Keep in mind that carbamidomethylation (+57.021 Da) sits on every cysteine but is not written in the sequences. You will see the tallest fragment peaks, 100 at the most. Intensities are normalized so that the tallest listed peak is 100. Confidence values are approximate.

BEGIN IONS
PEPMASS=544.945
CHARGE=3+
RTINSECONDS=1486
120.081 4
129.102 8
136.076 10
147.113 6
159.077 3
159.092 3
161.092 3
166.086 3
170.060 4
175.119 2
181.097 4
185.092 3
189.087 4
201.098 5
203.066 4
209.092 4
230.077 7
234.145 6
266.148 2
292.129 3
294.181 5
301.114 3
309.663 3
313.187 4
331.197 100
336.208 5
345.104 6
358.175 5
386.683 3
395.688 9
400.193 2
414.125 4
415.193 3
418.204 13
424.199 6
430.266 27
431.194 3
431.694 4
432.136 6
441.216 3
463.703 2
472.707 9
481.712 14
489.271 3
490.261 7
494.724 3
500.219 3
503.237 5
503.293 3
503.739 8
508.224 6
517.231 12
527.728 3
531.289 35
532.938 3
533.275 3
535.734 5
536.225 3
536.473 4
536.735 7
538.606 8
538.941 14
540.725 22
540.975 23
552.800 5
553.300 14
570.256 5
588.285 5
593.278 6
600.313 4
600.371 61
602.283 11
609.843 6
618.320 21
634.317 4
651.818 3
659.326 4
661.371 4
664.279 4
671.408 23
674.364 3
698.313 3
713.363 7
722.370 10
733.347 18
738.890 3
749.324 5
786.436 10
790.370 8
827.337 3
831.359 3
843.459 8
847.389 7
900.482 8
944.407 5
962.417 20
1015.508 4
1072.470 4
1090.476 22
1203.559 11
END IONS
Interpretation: RSSSLSDGGDAGLVPSK
Certainty: confident
Could also be: n/a
Elemental formula: C66H113N21O27
Explained intensity: 69%
Backbone bonds with an ion: 13 of 16
Measured neutral mass: 1631.813 Da
Fragment ions: 129.102 (y1-18) | 147.113 (y1) | 185.092 (internal PS) | 203.066 (internal SD) | 230.077 (internal DGG) | 234.145 (y2) | 266.148 (b5^2) | 301.114 (internal GGDA) | 309.663 (b6^2) | 313.187 (y3-18) | 331.197 (y3) | 336.208 (y7^2) | 345.104 (internal DGGD) | 358.175 (b7-18^2) | 386.683 (b8-18^2) | 395.688 (b8^2) | 400.193 (b4-18) | 415.193 (b9-18^2) | 418.204 (b4) | 424.199 (b9^2) | 430.266 (y4) | 472.707 (b10-18^2) | 481.712 (b10^2) | 503.293 (a5) | 508.224 (b11-18^2) | 517.231 (b11^2) | 531.289 (b5) | 536.735 (b12-18^2) | 538.941 (p-18^3) | 593.278 (b13-18^2) | 600.313 (b6-18) | 600.371 (y6) | 602.283 (b13^2) | 618.320 (b6) | 651.818 (b14^2) | 671.408 (y7) | 733.347 (b7) | 786.436 (y8) | 790.370 (b8) | 843.459 (y9) | 847.389 (b9) | 900.482 (y10) | 944.407 (b10-18) | 962.417 (b10) | 1015.508 (y11) | 1072.470 (b12-18) | 1090.476 (b12) | 1203.559 (b13)

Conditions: Experimental condition: run type: standard. Fragmentation type: HCD. Material: synthetic peptides.